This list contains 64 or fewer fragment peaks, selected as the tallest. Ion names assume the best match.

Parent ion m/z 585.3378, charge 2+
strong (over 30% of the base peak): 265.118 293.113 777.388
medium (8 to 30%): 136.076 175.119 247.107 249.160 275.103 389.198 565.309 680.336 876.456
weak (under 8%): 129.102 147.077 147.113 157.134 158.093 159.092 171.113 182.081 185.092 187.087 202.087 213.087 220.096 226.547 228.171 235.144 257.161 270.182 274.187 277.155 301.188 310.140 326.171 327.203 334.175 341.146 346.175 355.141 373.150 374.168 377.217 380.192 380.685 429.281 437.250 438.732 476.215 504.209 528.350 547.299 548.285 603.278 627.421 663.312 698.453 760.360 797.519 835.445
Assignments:
y1 +K	147.113
y3 +PG	301.188
y4 +K	429.281
y5 +V	528.350
y6 +V	627.421
y7 +A	698.453
y8 +V	797.519
b3 +EGW	373.150
y1-H2O	129.102
b3-H2O	355.141
imm(W)	159.092
Match: EGWVAVVKPGK
ID confidence: highly likely
Next best: none
PTMs: none | Mass error: +0.5 ppm | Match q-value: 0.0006 | Protein match: Large ribosomal subunit protein uL16 (rplP, H9UD90) | Residues: 91-101 | Species: Fervidobacterium pennivorans | Peptide ends: one end was not made by the enzyme | Order taken from the database: E1-W3, P9-G10

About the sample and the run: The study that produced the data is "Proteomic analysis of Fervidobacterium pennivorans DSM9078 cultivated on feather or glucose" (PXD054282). The sample originates from Fervidobacterium pennivorans DSM 9078. The sample: strain: DSM 9078; genome: CP003260. Proteins were digested with trypsin. For these measurements the instrument was Orbitrap Exploris 480.